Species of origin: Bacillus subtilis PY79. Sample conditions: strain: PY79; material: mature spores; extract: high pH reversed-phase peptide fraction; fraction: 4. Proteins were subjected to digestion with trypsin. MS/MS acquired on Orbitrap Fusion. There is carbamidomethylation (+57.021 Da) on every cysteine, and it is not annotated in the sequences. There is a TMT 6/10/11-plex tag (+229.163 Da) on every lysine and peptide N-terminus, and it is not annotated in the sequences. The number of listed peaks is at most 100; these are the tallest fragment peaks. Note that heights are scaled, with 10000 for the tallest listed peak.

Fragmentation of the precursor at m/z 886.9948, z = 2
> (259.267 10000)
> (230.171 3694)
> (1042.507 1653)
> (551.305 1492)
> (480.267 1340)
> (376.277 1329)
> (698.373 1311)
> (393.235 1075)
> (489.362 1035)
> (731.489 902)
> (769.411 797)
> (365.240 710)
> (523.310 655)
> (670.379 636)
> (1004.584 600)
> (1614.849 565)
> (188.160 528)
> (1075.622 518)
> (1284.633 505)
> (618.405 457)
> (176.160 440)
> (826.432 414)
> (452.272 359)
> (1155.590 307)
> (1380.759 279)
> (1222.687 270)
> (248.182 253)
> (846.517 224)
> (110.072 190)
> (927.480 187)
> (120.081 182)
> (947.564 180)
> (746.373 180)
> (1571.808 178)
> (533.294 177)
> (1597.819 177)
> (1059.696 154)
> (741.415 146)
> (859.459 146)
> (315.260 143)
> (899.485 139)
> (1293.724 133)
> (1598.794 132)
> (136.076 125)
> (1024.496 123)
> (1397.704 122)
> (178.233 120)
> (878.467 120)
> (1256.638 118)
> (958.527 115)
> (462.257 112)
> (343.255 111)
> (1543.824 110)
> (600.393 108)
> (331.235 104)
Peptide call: YSAFAGTDLELK 0.99
Calculated monoisotopic mass: 1771.9762 Da | Share of listed intensity explained: 62% | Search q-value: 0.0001 | Protein match: Uncharacterized isochorismatase family protein PncA (pncA, O32091) | Position in protein: 106-117 | Precursor neutral mass: 1771.975 Da
Fragment matches:
y(1) 376.277
y(2) 489.362
y(3) 618.405
y(4) 731.489
y(5) 846.517
y(6) 947.564
y(7) 1004.584
y(8) 1075.622
y(9) 1222.687
y(10) 1293.724
y(11) 1380.759
b(1) 393.235
b(2) 480.267
b(3) 551.305
b(4) 698.373
b(5) 769.411
b(6) 826.432
b(7) 927.480
b(8) 1042.507
b(9) 1155.590
b(10) 1284.633
y(3)-H2O 600.393
b(2)-H2O 462.257
b(3)-H2O 533.294
b(8)-H2O 1024.496
a(1) 365.240
a(2) 452.272
a(3) 523.310
a(4) 670.379
a(5) 741.415
a(7) 899.485
a(10) 1256.638
imm F 120.081
imm Y 136.076
intact tag 230.171